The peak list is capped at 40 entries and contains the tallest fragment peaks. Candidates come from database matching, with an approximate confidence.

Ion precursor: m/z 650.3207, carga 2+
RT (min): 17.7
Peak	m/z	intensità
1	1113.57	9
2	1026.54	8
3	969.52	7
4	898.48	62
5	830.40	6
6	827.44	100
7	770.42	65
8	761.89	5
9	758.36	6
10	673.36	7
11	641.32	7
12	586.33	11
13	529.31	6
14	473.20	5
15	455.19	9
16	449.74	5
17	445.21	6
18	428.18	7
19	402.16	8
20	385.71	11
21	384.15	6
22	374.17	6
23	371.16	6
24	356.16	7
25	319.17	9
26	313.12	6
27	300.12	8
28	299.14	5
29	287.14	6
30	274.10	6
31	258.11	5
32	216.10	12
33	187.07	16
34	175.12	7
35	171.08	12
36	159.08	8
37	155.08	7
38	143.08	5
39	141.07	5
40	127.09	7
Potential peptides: {"GESGAAGPSGPIGSR": "firm, 99%"}
PTMs: none; Theoretical neutral mass: 1298.6215 Da; Intensity explained: 86%; Cleavages seen: 11 of 14; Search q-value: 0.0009; Precursor neutral mass: 1298.627 Da
Fragment annotation: {"827.44": "y(9)", "770.42": "y(8)", "898.48": "y(10)", "187.07": "b(2)", "216.10": "internal-SGA", "586.33": "y(6)", "385.71": "y(8)++", "319.17": "y(3)", "1113.57": "y(13)", "455.19": "b(6)-H2O", "1026.54": "y(12)", "159.08": "a(2)", "402.16": "b(5)", "641.32": "precursor-H2O++", "155.08": "internal-GP", "673.36": "y(7)", "969.52": "y(11)", "175.12": "y(1)", "127.09": "internal-GP-CO", "274.10": "b(3)", "529.31": "y(5)", "384.15": "b(5)-H2O", "313.12": "b(4)-H2O", "374.17": "a(5)", "445.21": "a(6)", "287.14": "internal-SGAA", "473.20": "b(6)", "143.08": "internal-AA", "299.14": "internal-GPSG", "449.74": "y(10)++"}

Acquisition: The sample: organism: Panthera leo; material: bone; setting: modern museum specimen; extract: ammonium bicarbonate extraction, trypsin digestion. Peptides were generated by digestion with trypsin. The instrument in this experiment was Orbitrap Exploris 480; ions were fragmented by HCD.